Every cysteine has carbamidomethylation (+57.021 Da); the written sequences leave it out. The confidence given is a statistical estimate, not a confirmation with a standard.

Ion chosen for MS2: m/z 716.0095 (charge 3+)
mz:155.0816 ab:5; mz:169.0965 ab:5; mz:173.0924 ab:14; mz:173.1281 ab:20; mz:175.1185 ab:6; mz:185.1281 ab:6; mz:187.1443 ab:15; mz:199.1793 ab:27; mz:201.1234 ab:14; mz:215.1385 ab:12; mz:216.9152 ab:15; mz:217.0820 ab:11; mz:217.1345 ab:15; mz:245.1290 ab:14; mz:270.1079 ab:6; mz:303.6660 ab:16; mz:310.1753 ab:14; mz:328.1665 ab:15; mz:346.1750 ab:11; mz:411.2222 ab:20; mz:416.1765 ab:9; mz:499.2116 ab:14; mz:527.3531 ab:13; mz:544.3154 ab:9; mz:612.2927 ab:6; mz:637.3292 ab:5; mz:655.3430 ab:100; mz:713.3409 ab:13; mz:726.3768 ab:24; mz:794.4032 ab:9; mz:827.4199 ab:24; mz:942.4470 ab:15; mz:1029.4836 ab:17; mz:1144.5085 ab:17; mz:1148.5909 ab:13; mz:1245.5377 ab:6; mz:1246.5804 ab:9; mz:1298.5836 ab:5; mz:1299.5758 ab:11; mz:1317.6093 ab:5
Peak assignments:
155.0816 internal-AT-H2O
169.0965 internal-AP
173.0924 internal-AT
173.1281 internal-TV-CO
187.1443 internal-TI-CO
201.1234 internal-TV
215.1385 internal-TI
217.0820 internal-TD
217.1345 internal-PF-CO
245.1290 internal-PF
270.1079 b3-NH3
310.1753 y2
328.1665 internal-PFT-H2O
346.1750 internal-PFT
411.2222 y3
416.1765 b4
499.2116 b5-H2O
612.2927 b6-H2O
637.3292 y5-H2O
655.3430 y5
713.3409 b7-H2O
726.3768 y6
827.4199 y7
942.4470 y8
1029.4836 y9
1144.5085 y10
1298.5836 y12-H2O
1299.5758 y12-NH3
Putative IDs: {"ASQETITVATDSDTAPFTYK": "90%"}
Modified residues: none
Calculated mass: 2145.0114 Da
Error: -2.2 ppm
Bonds covered: 9 of 19
From protein: Transporter substrate-binding domain-containing protein (IGS65_005615, A0AAX1JZT6)
Location: 28-47
Protein's organism: Streptococcus mutans
Neutral mass: 2145.007 Da
Cleavage: one end was not made by the enzyme
Stretches of unproven order: A1-E4, T5-T10, P16-F17, Y19-K20

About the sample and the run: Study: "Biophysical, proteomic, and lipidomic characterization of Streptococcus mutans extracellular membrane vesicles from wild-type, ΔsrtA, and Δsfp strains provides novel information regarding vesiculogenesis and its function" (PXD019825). Sample: Streptococcus mutans serotype C. Conditions of this sample: material: cytoplasmic membrane; medium: Terleckyj defined medium; genotype: wild type. The sample was digested using trypsin. The measurements were made on Q Exactive HF.